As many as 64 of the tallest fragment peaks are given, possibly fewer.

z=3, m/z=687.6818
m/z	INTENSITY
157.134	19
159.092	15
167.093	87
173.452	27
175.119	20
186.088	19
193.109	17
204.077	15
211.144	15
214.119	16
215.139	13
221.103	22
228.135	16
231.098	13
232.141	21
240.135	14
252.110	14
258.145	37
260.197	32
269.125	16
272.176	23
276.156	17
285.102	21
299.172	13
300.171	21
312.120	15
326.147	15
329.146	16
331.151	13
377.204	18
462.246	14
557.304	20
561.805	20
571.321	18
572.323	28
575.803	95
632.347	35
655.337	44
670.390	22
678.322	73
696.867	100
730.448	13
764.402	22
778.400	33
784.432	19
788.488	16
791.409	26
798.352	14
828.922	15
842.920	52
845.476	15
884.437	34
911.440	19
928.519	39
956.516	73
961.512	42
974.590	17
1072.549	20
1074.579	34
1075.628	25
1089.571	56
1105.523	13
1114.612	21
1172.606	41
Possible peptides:
  ERGITINTAH(+57.02)IEYETEK (90%)
Modifications: carbamidomethylation on H10
Chemical formula: C88H141N25O32
Precursor mass error: +3.0 ppm
Matched intensity: 39%
Bonds covered: 10 of 16
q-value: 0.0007
Taxon: Fusobacterium nucleatum
Fragment matches: 696.867: b12^2; 575.803: b10^2; 956.516: b9; 842.920: b14^2; 928.519: a9; 258.145: y2-H2O; 632.347: b11^2; 884.437: b15-H2O^2; 778.400: b13^2; 670.390: b6; 557.304: b5; 911.440: y7; 784.432: b7; 377.204: y3; 276.156: y2; 269.125: b2-NH3; 326.147: b3-NH3; 798.352: y6; 1105.523: y8

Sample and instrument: Species: Fusobacterium nucleatum subsp. nucleatum ATCC 23726. Sample details: strain: ATCC 23726; material: cells; genome: NZ_CP028109.1. Protein digestion was performed with trypsin. The peptide ions were fragmented by HCD; the mass spectrometer was Orbitrap Fusion.